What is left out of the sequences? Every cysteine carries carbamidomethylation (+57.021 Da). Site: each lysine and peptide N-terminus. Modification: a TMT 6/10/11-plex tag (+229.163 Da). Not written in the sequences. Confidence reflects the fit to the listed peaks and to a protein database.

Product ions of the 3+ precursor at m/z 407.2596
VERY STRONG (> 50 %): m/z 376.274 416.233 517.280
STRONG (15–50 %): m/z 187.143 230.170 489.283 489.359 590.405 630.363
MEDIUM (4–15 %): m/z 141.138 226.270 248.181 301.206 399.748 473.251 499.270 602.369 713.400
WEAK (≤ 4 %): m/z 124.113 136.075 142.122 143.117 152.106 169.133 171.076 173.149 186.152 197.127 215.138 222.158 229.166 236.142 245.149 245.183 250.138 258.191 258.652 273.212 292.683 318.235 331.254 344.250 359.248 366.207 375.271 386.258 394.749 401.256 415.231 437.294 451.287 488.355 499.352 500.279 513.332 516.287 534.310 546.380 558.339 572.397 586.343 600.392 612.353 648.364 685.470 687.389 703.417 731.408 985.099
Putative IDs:
1. ADTLTLK (99%)
Calculated monoisotopic mass: 1218.7589 Da
Bonds covered: 6 of 6
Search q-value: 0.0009
Order taken from the database: none
Fragment matches: internal TL-28 = 187.143 | internal TL-18 = 197.127 | internal TL = 215.138 | cleaved tag = 230.170 | y2^2 = 245.183 | a1 = 273.212 | b1 = 301.206 | y1-17 = 359.248 | y1 = 376.274 | precursor-18^3 = 401.256 | b2 = 416.233 | a3 = 489.283 | y2 = 489.359 | b3-18 = 499.270 | b3 = 517.280 | y3-18 = 572.397 | y3 = 590.405 | a4 = 602.369 | b4-18 = 612.353 | b4 = 630.363 | a5 = 703.417 | b5-18 = 713.400 | b5 = 731.408

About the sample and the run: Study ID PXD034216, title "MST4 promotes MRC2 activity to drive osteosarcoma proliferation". Organism: Homo sapiens. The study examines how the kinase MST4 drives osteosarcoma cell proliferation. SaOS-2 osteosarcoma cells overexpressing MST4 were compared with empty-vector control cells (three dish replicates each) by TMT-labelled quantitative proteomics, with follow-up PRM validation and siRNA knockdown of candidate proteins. Experimental condition: strain: SaOS-2; material: osteosarcoma cells; tmt mix: MST4 overexpression and empty vector control, three replicates each. Protein cleavage by trypsin. How were the spectra acquired? On Orbitrap Fusion, using HCD.